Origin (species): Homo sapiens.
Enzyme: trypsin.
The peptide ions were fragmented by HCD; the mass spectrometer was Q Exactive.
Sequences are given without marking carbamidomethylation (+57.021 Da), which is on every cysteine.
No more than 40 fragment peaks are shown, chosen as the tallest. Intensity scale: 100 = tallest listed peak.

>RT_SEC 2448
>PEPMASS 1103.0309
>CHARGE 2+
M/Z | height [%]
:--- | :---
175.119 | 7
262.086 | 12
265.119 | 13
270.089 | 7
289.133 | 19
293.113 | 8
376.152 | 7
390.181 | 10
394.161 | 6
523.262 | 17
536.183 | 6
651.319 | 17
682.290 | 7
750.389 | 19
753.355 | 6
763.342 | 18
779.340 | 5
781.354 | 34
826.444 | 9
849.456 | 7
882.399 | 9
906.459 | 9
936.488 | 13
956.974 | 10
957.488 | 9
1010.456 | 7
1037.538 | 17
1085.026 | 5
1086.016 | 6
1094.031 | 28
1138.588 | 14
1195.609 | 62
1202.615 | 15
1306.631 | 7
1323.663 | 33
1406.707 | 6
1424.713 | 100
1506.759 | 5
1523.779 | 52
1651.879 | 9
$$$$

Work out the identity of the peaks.
175.12 is y_1 +R | 523.26 is y_4 +SFN | 651.32 is y_5 +Q | 750.39 is y_6 +V | 849.46 is y_7 +V | 936.49 is y_8 +S | 1037.54 is y_9 +T | 1138.59 is y_10 +T | 1195.61 is y_11 +G | 1323.66 is y_12 +Q | 1424.71 is y_13 +T | 1523.78 is y_14 +V | 1651.88 is y_15 +K | 826.44 is y_15++ | 906.46 is y_16++ +C | 956.97 is y_17++ +T | 293.11 is b_2 +EY | 394.16 is b_3 +T | 682.29 is b_5 +CK | 781.35 is b_6 +V | 882.40 is b_7 +T | 1010.46 is b_8 +Q | 1306.63 is y_12-NH3 | 1406.71 is y_13-H2O | 1506.76 is y_14-NH3 | 376.15 is b_3-H2O | 536.18 is b_4-H2O | 763.34 is b_6-H2O | 265.12 is a_2 | 753.36 is a_6 | 1094.03 is parent-H2O++ | 262.09 is internal-TC | 289.13 is internal-CK | 390.18 is internal-TCK

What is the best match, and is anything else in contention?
{"EYTCKVTQGTTSVVQSFNR": 0.99}

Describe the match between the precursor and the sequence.
The calculated m/z comes out at 1103.0339, for an error of -2.7 ppm.

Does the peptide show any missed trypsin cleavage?
1, C-terminal to K5.

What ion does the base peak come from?
m/z 1424.713: y_13, the last 13 residues (TQGTTSVVQSFNR), charge 1+.